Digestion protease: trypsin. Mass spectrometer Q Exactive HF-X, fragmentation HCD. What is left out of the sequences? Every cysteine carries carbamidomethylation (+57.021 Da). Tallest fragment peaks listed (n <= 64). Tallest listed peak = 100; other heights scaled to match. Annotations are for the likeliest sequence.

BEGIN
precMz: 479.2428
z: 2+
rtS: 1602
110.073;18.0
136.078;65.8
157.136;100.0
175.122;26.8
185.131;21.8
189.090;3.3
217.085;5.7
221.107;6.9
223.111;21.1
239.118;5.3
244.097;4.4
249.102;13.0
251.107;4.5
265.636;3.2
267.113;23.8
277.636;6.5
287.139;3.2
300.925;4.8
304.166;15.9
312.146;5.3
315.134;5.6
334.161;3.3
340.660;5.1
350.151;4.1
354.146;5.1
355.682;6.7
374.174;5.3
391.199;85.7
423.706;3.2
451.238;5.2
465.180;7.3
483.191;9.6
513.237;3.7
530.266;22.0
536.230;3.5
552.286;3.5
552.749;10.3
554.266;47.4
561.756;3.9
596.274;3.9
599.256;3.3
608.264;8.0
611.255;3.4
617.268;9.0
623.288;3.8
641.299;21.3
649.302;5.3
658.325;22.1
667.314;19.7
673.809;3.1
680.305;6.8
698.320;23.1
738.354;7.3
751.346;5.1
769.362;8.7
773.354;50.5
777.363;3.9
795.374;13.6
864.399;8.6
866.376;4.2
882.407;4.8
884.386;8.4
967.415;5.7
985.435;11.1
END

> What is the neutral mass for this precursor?
Multiplying (m/z − 1.00728) by 2 gives a neutral mass of 956.471 Da.

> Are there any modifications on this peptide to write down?
No, nothing to report.

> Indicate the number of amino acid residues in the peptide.
Number of residues: 9.

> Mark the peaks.
y1+ (175.122), y2+ (304.166), y4+ (530.266), y4++ (265.636), y6+ (658.325), y7+ (773.354), b2+ (185.131), y2-NH3+ (287.139), y4-NH3+ (513.237), y6-NH3+ (641.299), a2+ (157.136), DGA internal (244.097)

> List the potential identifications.
1) AIDGAPEER - confident, 98%

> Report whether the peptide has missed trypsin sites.
No missed cleavages.

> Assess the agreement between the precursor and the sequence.
+15.4 ppm, based on a calculated m/z of 479.2354.